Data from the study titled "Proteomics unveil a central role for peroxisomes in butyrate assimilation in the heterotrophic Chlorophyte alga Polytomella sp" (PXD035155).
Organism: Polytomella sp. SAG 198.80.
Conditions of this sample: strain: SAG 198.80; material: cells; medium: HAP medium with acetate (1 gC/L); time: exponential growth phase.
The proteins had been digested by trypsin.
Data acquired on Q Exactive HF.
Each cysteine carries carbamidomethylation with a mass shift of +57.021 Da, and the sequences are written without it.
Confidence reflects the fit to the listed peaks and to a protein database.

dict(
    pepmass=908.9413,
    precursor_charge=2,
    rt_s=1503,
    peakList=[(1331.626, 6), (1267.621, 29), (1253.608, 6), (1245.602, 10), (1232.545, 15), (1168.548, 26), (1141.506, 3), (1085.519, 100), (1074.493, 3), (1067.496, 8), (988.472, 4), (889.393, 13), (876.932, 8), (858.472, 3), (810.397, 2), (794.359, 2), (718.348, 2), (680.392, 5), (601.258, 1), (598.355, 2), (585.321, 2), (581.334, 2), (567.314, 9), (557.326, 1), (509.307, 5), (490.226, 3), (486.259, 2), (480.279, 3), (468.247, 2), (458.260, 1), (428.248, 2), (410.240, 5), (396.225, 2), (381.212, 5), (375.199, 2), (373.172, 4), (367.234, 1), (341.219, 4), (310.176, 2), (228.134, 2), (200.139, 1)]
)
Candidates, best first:
1. ATAEIVM(ox)PVGNLDDEAR	99%
Monoisotopic mass: 1815.8673 Da
Error: +0.4 ppm
Share of listed intensity explained: 68%
Bonds covered: 9 of 16
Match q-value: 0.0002
Observed mass: 1815.868 Da
Stretches of unproven order: A1-E4, G10-N11, L12-D13, E15-R17
Fragment matches:
mz,ion
375.20,y3+
490.23,y4+
718.35,y6+
889.39,y8+
988.47,y9+
1085.52,y10+
1232.55,y11+
1331.63,y12+
373.17,b4+
486.26,b5+
585.32,b6+
1067.50,y10-H2O+
1267.62,y12-CH4SO+
468.25,b5-H2O+
567.31,b6-H2O+
458.26,a5+
557.33,a6+
200.14,internal NL-CO
228.13,internal NL